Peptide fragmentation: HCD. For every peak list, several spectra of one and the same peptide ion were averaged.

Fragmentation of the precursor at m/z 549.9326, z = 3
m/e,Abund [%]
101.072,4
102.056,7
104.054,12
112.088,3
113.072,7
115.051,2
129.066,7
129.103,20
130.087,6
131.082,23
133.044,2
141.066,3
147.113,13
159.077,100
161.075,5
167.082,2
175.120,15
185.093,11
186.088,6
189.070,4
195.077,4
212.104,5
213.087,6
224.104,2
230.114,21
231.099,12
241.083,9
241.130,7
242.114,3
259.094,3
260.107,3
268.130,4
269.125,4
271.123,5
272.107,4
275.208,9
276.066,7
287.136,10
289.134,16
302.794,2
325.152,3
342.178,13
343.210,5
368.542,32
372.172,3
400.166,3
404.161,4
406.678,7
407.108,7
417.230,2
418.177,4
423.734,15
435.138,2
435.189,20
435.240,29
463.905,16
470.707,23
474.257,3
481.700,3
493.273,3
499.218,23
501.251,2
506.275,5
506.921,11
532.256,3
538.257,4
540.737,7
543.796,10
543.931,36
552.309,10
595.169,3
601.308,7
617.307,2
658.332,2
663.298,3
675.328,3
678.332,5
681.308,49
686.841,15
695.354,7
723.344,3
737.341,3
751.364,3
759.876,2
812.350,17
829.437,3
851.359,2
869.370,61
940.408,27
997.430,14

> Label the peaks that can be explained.
175.120 (y(1) +R), 343.210 (y(3) +PA), 506.275 (y(4) +Y), 423.734 (y(7)^2+ +PSR), 552.309 (y(9)^2+ +TR), 695.354 (y(12)^2+ +GND), 463.905 (y(12)^3+), 759.876 (y(13)^2+ +E), 506.921 (y(13)^3+), 259.094 (b(2) +EE), 737.341 (b(13)^2+), 829.437 (y(7)-NH3), 493.273 (y(8)-NH3^2+), 543.796 (y(9)-NH3^2+), 601.308 (y(10)-NH3^2+), 658.332 (y(11)-NH3^2+), 686.841 (y(12)-NH3^2+), 751.364 (y(13)-NH3^2+), 241.083 (b(2)-H2O), 102.056 (a(1)), 231.099 (a(2)), 543.931 (parent-H2O^3+), 112.088 (immonium R-NH3)

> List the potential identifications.
EEGNDTRPSRYPAR (confident)